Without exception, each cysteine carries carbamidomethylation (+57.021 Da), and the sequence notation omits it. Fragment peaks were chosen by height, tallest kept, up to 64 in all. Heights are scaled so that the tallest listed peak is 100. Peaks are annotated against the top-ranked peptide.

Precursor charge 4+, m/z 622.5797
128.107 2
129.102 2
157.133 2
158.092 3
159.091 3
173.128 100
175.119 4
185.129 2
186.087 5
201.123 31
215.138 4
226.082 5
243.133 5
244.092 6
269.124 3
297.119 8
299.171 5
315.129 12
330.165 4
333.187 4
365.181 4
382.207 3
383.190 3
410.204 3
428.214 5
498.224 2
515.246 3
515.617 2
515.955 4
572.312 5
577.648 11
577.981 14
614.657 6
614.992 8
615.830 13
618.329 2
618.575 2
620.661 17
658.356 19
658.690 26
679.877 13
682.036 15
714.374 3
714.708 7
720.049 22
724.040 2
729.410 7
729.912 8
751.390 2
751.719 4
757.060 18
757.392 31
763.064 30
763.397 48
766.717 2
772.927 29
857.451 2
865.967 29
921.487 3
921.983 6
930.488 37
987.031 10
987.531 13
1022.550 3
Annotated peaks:
157.133  internal AI-CO
158.092  y1-NH3+
159.091  Imm-W
173.128  a2+
175.119  y1+
185.129  internal AI
186.087  internal NA
201.123  b2+
215.138  internal LE-CO
226.082  internal EN-H2O
243.133  internal LE
244.092  internal EN
297.119  internal ENA-H2O
299.171  internal NAI
315.129  internal ENA
330.165  b3+
333.187  y3+
428.214  internal LENA
498.224  b5-NH3+
515.246  b5+
515.617  y14+++
515.955  y14+++ iso1
572.312  y10++
577.648  y15+++
577.981  y15+++ iso1
615.830  y11++
620.661  y16+++
658.356  y17+++
658.690  y17+++ iso1
679.877  y12++
682.036  y18+++
720.049  y19+++
729.410  y13++
729.912  y13++ iso1
763.064  y20+++
763.397  y20+++ iso1
772.927  y14++
857.451  y15-NH3++
865.967  y15++
921.487  y16-H2O++
921.983  y16-NH3++
930.488  y16++
987.031  y17++
987.531  y17++ iso1
1022.550  y18++
Match: SLENAIEWSVKSGQIRNLESAR - high, 99%
PTMs: none
Matched intensity: 85%
Backbone bonds with an ion: 13 of 21
Source protein: Protein phosphatase methylesterase 1 (PPME1, Q9Y570)
Position in protein: 207-228
Organism: Homo sapiens
Neutral mass: 2486.290 Da

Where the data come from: Taxon: Homo sapiens. For digestion, trypsin was used. Dissociation method: HCD.